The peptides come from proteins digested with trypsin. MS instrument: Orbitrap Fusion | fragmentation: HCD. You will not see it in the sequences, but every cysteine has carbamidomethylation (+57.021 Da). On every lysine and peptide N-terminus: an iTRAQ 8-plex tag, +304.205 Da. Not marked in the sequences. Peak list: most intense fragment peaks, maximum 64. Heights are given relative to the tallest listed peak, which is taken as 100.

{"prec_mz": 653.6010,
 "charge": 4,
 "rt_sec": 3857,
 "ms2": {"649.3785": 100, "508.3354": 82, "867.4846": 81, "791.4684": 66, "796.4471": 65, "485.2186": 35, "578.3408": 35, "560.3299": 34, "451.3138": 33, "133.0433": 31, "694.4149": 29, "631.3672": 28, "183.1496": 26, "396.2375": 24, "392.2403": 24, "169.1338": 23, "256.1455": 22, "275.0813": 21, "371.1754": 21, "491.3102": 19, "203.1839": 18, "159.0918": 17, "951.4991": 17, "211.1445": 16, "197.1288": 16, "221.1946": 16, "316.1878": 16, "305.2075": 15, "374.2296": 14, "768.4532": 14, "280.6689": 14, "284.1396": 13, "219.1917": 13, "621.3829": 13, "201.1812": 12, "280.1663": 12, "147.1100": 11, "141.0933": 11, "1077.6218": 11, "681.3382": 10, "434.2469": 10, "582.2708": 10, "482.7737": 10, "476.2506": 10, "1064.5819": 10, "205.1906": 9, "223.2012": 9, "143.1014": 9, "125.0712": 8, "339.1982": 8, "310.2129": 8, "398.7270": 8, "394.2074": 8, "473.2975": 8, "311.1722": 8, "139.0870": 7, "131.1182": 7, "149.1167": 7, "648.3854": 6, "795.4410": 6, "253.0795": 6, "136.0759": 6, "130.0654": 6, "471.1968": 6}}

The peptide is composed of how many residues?
18 residues long.

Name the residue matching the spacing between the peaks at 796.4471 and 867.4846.
The spacing comes out at 71.0375. That corresponds to alanine (A), residue mass 71.0371.

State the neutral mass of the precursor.
2610.375 Da. Working: subtract the proton mass 1.00728 from the m/z, then multiply by 4.

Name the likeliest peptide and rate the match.
SVSAFAPICNPVLCPWGK (confidence 99%)

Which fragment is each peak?
451.3138: y1, 508.3354: y2, 694.4149: y3, 791.4684: y4, 396.2375: y4^2, 951.4991: y5, 476.2506: y5^2, 1064.5819: y6, 392.2403: b1, 491.3102: b2, 578.3408: b3, 649.3785: b4, 796.4471: b5, 867.4846: b6, 1077.6218: b8, 339.1982: y3-NH3^2, 473.2975: b2-H2O, 560.3299: b3-H2O, 631.3672: b4-H2O, 621.3829: a4, 768.4532: a5, 169.1338: PV-CO internal, 183.1496: PI-CO internal, 197.1288: PV internal, 211.1445: PI internal, 275.0813: CN internal, 284.1396: PW internal, 310.2129: PVL internal, 311.1722: NPV internal, 371.1754: PIC internal, 471.1968: CNPV internal, 485.2186: PICN internal, 582.2708: PICNP internal, 681.3382: PICNPV internal, 133.0433: imm. C(cam), 159.0918: imm. W

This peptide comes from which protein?
S-formylglutathione hydrolase (ESD, Q9GJT2), residues 168 to 185; the same sequence is also encoded elsewhere (other genes: 11).

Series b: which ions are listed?
b1, b2, b3, b4, b5, b6 and b8.

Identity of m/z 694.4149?
The peak at m/z 694.4149 belongs to y3, i.e. the last 3 residues (WGK), charge 1+.

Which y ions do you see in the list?
y1, y2, y3, y4, y5 and y6.